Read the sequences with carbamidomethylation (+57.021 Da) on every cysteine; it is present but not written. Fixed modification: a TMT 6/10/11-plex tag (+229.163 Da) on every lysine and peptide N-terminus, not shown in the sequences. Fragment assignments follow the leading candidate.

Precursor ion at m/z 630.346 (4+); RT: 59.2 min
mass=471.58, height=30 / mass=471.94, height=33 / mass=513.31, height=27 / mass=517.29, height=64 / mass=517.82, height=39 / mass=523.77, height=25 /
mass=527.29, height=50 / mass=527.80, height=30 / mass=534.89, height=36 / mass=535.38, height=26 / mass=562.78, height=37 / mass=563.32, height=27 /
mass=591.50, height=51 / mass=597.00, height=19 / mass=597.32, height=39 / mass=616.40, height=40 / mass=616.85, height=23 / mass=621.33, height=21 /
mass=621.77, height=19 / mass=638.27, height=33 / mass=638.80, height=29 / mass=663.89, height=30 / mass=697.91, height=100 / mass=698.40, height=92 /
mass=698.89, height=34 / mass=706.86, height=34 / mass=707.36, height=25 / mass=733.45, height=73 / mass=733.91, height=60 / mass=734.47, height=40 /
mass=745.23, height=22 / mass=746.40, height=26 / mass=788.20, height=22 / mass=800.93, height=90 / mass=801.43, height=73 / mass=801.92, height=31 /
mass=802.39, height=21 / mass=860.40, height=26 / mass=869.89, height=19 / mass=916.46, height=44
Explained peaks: 697.91 [y7++]; 746.40 [b4]; 916.46 [b6]; 527.29 [b7++]; 562.78 [b8++]; 733.45 [y2 or y8++]
Candidate sequences:
* QMQEIGHAYYTAYKK	99%
PTMs: only the fixed ones
Chemical formula: C107[13C]12H183N24[15N]3O30S
Theoretical neutral mass: 2517.3659 Da

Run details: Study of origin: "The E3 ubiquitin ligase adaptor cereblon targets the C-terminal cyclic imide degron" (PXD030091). The study covers Homo sapiens and Bos taurus. The sample: material: eye lens; extract: tryptic peptides, high-pH reversed-phase fraction; fraction: 4. The proteins had been digested by trypsin. MS instrument: Orbitrap Fusion Lumos | fragmentation: CID. Fragments were measured at unit resolution, so match them within 0.5 m/z.